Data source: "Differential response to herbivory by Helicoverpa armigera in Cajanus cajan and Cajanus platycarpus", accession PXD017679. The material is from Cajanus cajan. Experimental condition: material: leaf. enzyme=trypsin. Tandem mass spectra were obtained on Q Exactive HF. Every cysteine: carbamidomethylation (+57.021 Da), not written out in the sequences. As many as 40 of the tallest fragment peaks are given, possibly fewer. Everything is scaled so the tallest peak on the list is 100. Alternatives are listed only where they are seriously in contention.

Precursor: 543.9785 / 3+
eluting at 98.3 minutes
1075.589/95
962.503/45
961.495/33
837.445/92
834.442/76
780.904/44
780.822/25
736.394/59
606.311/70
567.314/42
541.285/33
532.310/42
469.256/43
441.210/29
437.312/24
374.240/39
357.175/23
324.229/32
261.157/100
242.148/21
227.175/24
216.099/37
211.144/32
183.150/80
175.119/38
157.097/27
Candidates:
- LDQPIILTGFSALNK	very high
PTMs: none
Chemical formula: C75H124N18O22
Calculated mass: 1628.9138 Da
Precursor error: -0.1 ppm
Explained intensity: 38%
Source protein: Acetyl-CoA carboxylase (KK1_025241, A0A151SDE1)
Position in protein: 1781-1795
Protein's organism: Cajanus cajan
Observed mass: 1628.914 Da
Annotation: y2 (261.157) | y8 (837.445) | y7 (736.394) | y5 (532.310) | b5 (567.314) | y3 (374.240) | internal PII (324.229) | internal PIIL (437.312) | b3 (357.175)